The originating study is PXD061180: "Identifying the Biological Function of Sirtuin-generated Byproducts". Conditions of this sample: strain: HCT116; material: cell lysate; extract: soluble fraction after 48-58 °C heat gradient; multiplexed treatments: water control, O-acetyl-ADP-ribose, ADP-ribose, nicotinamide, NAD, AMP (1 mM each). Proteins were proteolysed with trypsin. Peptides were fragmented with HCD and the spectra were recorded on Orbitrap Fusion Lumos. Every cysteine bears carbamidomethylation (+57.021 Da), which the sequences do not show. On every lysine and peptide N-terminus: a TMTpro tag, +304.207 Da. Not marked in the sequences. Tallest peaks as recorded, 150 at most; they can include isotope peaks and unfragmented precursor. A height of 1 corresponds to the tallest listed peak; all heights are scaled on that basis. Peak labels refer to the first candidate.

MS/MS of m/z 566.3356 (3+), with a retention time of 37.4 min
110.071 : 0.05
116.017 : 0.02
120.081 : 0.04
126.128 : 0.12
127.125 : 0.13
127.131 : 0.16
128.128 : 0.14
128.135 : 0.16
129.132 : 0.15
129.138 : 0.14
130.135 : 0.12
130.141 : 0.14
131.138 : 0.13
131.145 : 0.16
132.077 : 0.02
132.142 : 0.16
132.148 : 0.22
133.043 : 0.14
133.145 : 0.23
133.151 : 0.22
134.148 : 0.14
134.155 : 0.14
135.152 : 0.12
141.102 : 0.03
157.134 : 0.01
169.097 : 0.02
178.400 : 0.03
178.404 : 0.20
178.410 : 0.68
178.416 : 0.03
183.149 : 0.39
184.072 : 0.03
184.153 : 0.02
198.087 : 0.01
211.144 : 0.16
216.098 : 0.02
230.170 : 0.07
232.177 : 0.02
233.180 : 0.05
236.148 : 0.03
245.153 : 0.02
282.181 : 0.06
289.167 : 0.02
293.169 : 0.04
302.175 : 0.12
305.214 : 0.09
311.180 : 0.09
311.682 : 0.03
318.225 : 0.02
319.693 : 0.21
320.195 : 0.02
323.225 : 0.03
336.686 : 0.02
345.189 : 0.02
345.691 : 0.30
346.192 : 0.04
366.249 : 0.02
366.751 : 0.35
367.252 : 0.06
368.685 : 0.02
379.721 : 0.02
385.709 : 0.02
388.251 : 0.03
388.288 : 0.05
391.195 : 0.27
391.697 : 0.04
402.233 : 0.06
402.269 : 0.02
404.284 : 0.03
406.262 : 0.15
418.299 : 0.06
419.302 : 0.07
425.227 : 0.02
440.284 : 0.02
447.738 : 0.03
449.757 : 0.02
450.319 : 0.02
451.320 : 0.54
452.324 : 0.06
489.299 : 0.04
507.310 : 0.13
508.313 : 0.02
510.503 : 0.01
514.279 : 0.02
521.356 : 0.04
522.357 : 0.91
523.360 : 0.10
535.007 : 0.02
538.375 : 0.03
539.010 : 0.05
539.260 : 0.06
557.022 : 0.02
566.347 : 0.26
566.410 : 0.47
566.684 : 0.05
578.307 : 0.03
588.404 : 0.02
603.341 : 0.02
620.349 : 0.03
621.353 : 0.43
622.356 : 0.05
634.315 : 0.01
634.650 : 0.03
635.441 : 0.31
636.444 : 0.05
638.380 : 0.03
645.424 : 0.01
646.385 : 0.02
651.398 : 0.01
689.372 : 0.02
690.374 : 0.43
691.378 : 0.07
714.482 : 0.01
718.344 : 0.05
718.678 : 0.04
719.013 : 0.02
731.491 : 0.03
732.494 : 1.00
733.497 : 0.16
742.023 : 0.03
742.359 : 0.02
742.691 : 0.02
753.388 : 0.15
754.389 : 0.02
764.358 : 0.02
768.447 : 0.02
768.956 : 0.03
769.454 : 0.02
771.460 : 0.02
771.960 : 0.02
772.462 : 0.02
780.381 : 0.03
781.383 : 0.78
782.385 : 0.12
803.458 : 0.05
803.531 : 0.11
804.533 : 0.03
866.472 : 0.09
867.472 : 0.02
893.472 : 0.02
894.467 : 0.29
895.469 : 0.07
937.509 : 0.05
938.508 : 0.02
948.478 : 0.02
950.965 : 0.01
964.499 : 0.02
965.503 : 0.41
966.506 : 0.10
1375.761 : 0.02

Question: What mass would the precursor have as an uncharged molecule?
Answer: Evaluating 3 × (m/z − 1.00728) gives 1695.985 Da.

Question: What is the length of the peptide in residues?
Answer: The peptide is 10 residues long.

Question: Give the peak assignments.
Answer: 451.320 [y_1], 522.357 [y_2], 635.441 [y_3], 318.225 [y_3++], 732.494 [y_4], 366.751 [y_4++], 803.531 [y_5], 402.269 [y_5++], 406.262 [b_1], 507.310 [b_2], 621.353 [b_3], 781.383 [b_4], 894.467 [b_5], 965.503 [b_6], 714.482 [y_4-H2O], 489.299 [b_2-H2O], 603.341 [b_3-H2O], 764.358 [b_4-NH3], 948.478 [b_6-NH3], 753.388 [a_4], 866.472 [a_5], 937.509 [a_6], 141.102 [internal AP-CO], 169.097 [internal AP], 183.149 [internal PL-CO], 198.087 [internal TN-H2O], 211.144 [internal PL], 216.098 [internal TN], 282.181 [internal LAP], 133.043 [imm(C(cam))], 305.214 [tag ion], 126.128 [reporter ion], 127.125 [reporter ion], 127.131 [reporter ion], 128.128 [reporter ion], 128.135 [reporter ion], 129.132 [reporter ion], 129.138 [reporter ion], 130.135 [reporter ion], 130.141 [reporter ion], 131.138 [reporter ion], 131.145 [reporter ion], 132.142 [reporter ion], 132.148 [reporter ion], 133.145 [reporter ion], 133.151 [reporter ion], 134.148 [reporter ion], 134.155 [reporter ion], 135.152 [reporter ion], 184.153 [internal PL-CO isotope], 367.252 [y_4++ isotope], 452.324 [y_1 isotope], 508.313 [b_2 isotope], 523.360 [y_2 isotope], 622.356 [b_3 isotope], 636.444 [y_3 isotope], 733.497 [y_4 isotope], 754.389 [a_4 isotope], 782.385 [b_4 isotope], 804.533 [y_5 isotope], 867.472 [a_5 isotope], 895.469 [b_5 isotope], 938.508 [a_6 isotope], 966.506 [b_6 isotope]

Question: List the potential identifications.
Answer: TTNCLAPLAK
Confidence: 99%

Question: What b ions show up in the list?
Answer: b1, b2, b3, b4, b5 and b6.

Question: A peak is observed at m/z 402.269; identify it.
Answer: Ion y_5++ is the peak at m/z 402.269: the last 5 residues (APLAK), charge 2+.